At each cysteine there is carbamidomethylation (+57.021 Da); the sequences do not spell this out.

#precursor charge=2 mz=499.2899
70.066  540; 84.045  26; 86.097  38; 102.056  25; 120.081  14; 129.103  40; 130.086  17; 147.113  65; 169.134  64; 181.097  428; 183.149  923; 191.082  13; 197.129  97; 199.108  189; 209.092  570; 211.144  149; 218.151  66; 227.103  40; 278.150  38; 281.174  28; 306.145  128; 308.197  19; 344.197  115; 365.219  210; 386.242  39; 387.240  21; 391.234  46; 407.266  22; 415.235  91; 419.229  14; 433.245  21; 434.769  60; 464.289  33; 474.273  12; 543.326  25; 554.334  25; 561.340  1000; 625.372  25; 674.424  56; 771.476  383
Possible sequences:
1) EPPIPVFAK	0.99
Precursor error: +0.8 ppm; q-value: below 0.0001; Protein: Killer protein of pyocin s3 (GPY51_16160, A0A6L9JUP4); Protein positions: 129-137; Organism: Photorhabdus laumondii; Precursor neutral mass: 996.565 Da; Residues the ladder does not order: none
Fragment ions:
y1	147.113
y2	218.151
y3	365.219
y4	464.289
y5	561.340
y5++	281.174
y6	674.424
y7	771.476
y7++	386.242
y8++	434.769
b2	227.103
y1-H2O	129.103
y1-NH3	130.086
b2-H2O	209.092
b3-H2O	306.145
b4-H2O	419.229
a1	102.056
a2	199.108
int. PV-CO	169.134
int. PI-CO	183.149
int. PV	197.129
int. PI	211.144
int. PPI	308.197
int. PVF	344.197
int. PIPV	407.266
int. PVFA	415.235
int. PIPVF	554.334
int. PIPVFA	625.372
immonium P	70.066
immonium E-H2O	84.045
immonium L/I	86.097
immonium F	120.081

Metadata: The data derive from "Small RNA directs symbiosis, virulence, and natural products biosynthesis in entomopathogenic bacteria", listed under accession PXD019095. Sample origin: Photorhabdus laumondii. Enzymatic digestion was performed using trypsin. Source instrument: Q Exactive.